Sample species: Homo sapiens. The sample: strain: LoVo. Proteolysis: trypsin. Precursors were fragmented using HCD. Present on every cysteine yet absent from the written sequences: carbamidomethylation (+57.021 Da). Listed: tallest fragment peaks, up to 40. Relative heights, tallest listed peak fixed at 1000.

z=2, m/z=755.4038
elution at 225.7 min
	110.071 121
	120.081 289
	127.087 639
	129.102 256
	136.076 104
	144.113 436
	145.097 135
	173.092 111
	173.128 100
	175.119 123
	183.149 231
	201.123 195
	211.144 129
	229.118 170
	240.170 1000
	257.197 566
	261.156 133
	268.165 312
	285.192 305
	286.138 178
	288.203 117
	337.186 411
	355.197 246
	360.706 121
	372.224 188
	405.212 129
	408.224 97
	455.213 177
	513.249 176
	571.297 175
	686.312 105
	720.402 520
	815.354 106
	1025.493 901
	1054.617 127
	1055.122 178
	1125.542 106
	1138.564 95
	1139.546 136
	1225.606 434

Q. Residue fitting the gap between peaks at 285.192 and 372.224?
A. That is a gap of 87.032, so it matches serine (S) (residue mass 87.032).

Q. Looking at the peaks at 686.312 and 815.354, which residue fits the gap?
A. Subtraction gives 129.042, which matches the residue mass of glutamate (E) (129.043).

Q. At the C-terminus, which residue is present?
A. K, that is, lysine.

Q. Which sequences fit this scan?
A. [+43.0058]-KISLPIEDYFNK
Match confidence: 0.98
Runners-up: -

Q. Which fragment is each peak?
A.
261.156: y2 +NK
408.224: y3 +F
686.312: y5 +DY
815.354: y6 +E
1025.493: y8 +PI
513.249: y8(2+)
1138.564: y9 +L
1225.606: y10 +S
285.192: b2 +[+43.0058]-KI
372.224: b3 +S
129.102: y1-18
268.165: b2-17
355.197: b3-17
144.113: a1
257.197: a2
173.128: int. IS-28
183.149: int. LP-28
201.123: int. IS
211.144: int. LP
455.213: int. PIED
120.081: imm(F)
136.076: imm(Y)

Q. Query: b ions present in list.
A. b2 and b3.

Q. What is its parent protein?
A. Origin recognition complex subunit 3 (ORC3, Q9UBD5), residues 21 to 32.

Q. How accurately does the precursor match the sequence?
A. Calc. m/z 755.4010, error +3.7 ppm.

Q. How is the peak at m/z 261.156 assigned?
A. m/z 261.156 is assigned as y2, that is, the last 2 residues (NK), charge 1+.